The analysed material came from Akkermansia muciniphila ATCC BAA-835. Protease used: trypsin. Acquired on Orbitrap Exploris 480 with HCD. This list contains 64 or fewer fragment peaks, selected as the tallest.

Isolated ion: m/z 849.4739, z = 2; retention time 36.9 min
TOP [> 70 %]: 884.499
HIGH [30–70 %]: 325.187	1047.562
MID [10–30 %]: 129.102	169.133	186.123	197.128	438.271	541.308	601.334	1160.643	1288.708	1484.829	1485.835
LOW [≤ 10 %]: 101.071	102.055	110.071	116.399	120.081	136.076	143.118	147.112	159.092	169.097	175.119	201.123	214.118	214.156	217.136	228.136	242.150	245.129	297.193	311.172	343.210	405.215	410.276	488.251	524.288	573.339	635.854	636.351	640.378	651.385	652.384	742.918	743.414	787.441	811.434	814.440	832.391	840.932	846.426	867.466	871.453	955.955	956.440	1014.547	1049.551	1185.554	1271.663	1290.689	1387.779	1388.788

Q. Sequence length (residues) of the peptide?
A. 15 residues long.

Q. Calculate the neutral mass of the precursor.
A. The m/z less the proton mass (1.00728), all multiplied by 2, is 1696.933 Da.

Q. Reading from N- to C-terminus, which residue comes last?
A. The residue is arginine (R).

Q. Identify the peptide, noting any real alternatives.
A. NVPVQIYPFVPTPAR
How sure: 0.99

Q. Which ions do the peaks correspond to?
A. {"884.499": "y8", "1047.562": "y9", "325.187": "PVQ internal", "438.271": "PVQI internal", "186.123": "a2", "1160.643": "y10", "541.308": "y5", "601.334": "PVQIY internal", "1485.835": "y13 iso1", "1288.708": "y11", "1484.829": "y13", "197.128": "VP internal", "169.133": "VP-CO internal", "214.118": "b2", "120.081": "Imm-F", "787.441": "y7", "743.414": "y13 2+ iso1", "742.918": "y13 2+", "101.071": "Imm-Q", "136.076": "Imm-Y", "636.351": "y11-NH3 2+", "217.136": "PF-CO internal", "175.119": "y1", "242.150": "QI internal", "214.156": "QI-CO internal", "524.288": "y9 2+", "169.097": "PA internal", "814.440": "b7", "343.210": "y3", "1388.788": "y12 iso1", "311.172": "b3", "1387.779": "y12", "635.854": "y11-H2O 2+", "867.466": "y8-NH3", "228.136": "VQ internal", "245.129": "PF internal", "405.215": "QIY internal", "651.385": "b6", "640.378": "y6"}

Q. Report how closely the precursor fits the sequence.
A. Calculated m/z: 849.4723; error: +1.9 ppm.

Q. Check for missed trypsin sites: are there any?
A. No missed cleavages.

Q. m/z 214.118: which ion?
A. The signal at m/z 214.118 corresponds to b2, namely the first 2 residues (NV), charge 1+.